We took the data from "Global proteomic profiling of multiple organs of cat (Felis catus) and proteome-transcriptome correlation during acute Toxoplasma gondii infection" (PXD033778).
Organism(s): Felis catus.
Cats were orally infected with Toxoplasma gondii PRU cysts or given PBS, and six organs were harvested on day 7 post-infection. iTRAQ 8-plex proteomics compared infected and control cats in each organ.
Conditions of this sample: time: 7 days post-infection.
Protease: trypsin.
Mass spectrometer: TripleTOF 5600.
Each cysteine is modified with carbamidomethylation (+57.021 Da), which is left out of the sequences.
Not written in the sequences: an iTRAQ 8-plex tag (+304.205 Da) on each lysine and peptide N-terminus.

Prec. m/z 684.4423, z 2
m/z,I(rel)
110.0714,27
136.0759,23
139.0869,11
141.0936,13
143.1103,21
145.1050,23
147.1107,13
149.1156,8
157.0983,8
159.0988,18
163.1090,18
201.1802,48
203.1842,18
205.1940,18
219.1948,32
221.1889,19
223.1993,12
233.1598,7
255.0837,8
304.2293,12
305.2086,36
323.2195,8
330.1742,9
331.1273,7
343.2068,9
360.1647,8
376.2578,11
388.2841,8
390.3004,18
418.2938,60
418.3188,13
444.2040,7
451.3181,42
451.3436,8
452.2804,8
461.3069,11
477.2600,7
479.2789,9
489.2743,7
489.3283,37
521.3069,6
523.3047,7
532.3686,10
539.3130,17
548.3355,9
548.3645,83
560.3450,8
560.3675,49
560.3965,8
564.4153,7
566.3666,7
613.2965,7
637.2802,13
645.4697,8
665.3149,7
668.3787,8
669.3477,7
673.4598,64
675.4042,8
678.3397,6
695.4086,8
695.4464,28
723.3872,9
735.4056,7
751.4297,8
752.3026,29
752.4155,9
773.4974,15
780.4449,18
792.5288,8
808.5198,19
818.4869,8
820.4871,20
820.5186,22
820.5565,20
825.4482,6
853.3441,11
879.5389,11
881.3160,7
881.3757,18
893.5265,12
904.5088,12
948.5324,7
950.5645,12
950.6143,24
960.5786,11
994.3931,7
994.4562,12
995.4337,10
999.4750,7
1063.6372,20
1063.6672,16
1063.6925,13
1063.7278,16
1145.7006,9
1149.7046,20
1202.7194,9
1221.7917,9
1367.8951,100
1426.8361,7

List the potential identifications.
- IAALFPK (0.99)

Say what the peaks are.
305.2086 [intact tag] | 390.3004 [a1] | 418.2938 [b1] | 451.3181 [y1] | 489.3283 [b2] | 532.3686 [a3] | 548.3645 [y2] | 560.3675 [b3] | 673.4598 [b4] | 695.4464 [y3] | 792.5288 [a5] | 808.5198 [y4] | 820.5186 [b5] | 879.5389 [y5] | 950.6143 [y6]

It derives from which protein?
Alpha-1,4 glucan phosphorylase (PYGL, A0ABI7WQR6), residues 415 to 421.

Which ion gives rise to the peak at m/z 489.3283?
m/z 489.3283 is b2: the first 2 residues (IA), charge 1+.

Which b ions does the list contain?
b1, b2, b3, b4 and b5.

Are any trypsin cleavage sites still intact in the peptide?
No.